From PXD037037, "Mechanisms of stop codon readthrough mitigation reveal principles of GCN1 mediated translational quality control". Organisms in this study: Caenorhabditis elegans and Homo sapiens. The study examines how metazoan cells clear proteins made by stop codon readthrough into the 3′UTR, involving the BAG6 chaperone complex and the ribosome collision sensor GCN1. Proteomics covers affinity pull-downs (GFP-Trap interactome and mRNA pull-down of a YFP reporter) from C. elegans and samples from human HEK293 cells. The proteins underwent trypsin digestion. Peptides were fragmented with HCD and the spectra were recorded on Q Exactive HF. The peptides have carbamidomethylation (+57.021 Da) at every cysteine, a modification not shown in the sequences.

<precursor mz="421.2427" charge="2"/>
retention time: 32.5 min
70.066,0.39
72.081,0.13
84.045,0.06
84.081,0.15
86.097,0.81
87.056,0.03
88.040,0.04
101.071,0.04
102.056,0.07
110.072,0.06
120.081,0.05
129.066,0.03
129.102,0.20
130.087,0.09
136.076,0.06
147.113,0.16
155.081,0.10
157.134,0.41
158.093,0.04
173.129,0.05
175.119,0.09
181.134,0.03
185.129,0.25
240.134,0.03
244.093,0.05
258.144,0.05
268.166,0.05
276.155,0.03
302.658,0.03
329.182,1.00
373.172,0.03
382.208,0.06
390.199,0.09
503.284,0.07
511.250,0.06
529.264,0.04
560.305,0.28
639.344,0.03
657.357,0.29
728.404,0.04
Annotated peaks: 147.113 y1 +K, 276.155 y2 +E, 390.199 y3 +N, 503.284 y4 +L, 560.305 y5 +G, 657.357 y6 +P, 329.182 y6(2+), 185.129 b2 +IA, 129.102 y1-H2O, 130.087 y1-NH3, 258.144 y2-H2O, 373.172 y3-NH3, 639.344 y6-H2O, 157.134 a2, 155.081 internal PG, 244.093 internal NE, 268.166 internal PGL, 382.208 internal PGLN, 511.250 internal PGLNE, 70.066 imm P, 84.045 imm E-H2O, 84.081 imm K-NH3, 86.097 imm L/I, 87.056 imm N, 102.056 imm E
Candidates:
1) IAPGLNEK: very strong
Modifications: none
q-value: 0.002
Protein match: Mitochondrial Ribosomal Protein, Small (mrps-30, O61818)
Organism: Caenorhabditis elegans
Precursor neutral mass: 840.471 Da